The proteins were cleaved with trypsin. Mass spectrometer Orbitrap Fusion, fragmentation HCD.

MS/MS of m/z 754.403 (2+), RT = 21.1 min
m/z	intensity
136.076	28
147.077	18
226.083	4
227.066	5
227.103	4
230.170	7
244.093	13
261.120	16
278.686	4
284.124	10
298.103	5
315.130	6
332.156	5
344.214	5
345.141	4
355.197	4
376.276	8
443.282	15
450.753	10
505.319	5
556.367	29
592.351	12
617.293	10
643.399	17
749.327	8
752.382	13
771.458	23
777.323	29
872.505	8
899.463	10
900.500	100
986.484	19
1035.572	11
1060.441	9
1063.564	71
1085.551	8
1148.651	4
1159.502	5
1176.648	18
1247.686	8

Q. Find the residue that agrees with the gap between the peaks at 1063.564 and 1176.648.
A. Gap of 113.084 observed, consistent with residue mass 113.084 for leucine or isoleucine (L/I).

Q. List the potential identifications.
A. [+229.1629]-NVLSQEYIANQ (99%)

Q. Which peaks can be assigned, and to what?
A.
- y1, 147.077
- y2, 261.120
- y3, 332.156
- b1, 344.214
- b2, 443.282
- b3, 556.367
- b4, 643.399
- b5, 771.458
- b6, 900.500
- b7, 1063.564
- b8, 1176.648
- b9, 1247.686
- y2-NH3, 244.093
- y3-NH3, 315.130
- a6, 872.505
- a7, 1035.572
- a8, 1148.651
- internal-SQE, 345.141
- immonium Y, 136.076
- whole tag, 230.170

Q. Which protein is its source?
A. Uncharacterized protein (CHLRE_01g011000v5, A8HP90), residues 177 to 187.

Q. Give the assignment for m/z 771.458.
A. m/z 771.458: b5, the first 5 residues (NVLSQ), charge 1+.

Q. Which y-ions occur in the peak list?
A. y1, y2 and y3.